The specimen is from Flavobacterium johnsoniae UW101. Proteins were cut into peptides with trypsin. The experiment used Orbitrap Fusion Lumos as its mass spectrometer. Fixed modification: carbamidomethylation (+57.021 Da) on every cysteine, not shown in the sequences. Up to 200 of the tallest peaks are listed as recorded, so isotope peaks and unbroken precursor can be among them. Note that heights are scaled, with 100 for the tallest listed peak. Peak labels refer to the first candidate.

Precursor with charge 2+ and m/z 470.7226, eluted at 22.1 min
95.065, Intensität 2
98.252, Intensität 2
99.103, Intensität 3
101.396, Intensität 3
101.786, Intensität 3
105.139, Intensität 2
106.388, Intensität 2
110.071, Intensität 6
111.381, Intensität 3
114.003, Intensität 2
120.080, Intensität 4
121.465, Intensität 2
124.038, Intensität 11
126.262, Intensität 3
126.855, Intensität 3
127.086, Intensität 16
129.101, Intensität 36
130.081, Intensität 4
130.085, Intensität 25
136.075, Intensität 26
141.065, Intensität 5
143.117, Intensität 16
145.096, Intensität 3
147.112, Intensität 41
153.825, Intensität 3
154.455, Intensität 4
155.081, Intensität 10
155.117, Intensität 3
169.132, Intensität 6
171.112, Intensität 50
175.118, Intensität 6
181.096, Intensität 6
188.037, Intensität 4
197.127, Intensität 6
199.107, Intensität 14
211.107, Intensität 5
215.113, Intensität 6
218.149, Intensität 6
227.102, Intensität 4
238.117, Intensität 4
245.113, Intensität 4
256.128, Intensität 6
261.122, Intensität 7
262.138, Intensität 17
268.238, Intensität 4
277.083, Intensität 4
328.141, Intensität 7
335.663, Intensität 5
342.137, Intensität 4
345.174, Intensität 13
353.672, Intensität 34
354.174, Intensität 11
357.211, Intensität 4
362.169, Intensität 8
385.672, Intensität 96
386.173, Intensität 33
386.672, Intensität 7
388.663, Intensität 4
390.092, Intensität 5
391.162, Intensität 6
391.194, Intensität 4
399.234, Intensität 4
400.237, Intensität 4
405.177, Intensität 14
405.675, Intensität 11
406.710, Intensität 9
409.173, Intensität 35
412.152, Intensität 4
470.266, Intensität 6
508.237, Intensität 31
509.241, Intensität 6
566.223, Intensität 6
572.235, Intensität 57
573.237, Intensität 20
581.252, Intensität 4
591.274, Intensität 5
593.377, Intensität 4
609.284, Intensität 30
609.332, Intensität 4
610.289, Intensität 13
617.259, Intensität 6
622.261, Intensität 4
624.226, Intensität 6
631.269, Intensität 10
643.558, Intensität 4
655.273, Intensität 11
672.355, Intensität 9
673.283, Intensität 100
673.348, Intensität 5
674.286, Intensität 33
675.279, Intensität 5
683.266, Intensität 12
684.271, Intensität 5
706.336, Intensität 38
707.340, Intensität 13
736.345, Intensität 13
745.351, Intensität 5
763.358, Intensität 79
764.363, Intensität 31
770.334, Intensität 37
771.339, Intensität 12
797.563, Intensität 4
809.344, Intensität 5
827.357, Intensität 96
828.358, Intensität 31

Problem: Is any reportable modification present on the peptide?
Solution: Yes, the following: oxidation on M6.

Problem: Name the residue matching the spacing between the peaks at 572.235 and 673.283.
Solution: The residue matching the gap of 101.048 is threonine (T), residue mass 101.048.

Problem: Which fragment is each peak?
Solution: [(147.112, "y1 +K"), (262.138, "y2 +D"), (409.173, "y3 +M[Oxidation]"), (572.235, "y4 +Y"), (673.283, "y5 +T"), (770.334, "y6 +P"), (385.672, "y6^2"), (827.357, "y7 +G"), (171.112, "b2 +IG"), (129.101, "y1-H2O"), (130.085, "y1-NH3"), (245.113, "y2-NH3"), (345.174, "y3-CH4SO"), (391.162, "y3-H2O"), (508.237, "y4-CH4SO"), (609.284, "y5-CH4SO"), (655.273, "y5-H2O"), (328.141, "y5-H2O^2"), (706.336, "y6-CH4SO"), (353.672, "y6-CH4SO^2"), (763.358, "y7-CH4SO"), (809.344, "y7-H2O"), (405.177, "y7-H2O^2"), (143.117, "a2"), (127.086, "internal-GP-CO"), (155.081, "internal-GP"), (181.096, "internal-PT-H2O"), (199.107, "internal-PT"), (238.117, "internal-GPT-H2O"), (256.128, "internal-GPT"), (362.169, "internal-PTY"), (412.152, "internal-TYM[Oxidation]"), (624.226, "internal-PTYM[Oxidation]D"), (136.075, "Imm-Y"), (354.174, "y6-CH4SO^2 iso1"), (386.173, "y6^2 iso1"), (386.672, "y6^2 iso2"), (509.241, "y4-CH4SO iso1"), (573.237, "y4 iso1"), (610.289, "y5-CH4SO iso1"), (674.286, "y5 iso1"), (707.340, "y6-CH4SO iso1"), (764.363, "y7-CH4SO iso1"), (771.339, "y6 iso1"), (828.358, "y7 iso1")]

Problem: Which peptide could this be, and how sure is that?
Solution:
#1 IGPTYM[Oxidation]DK [0.99]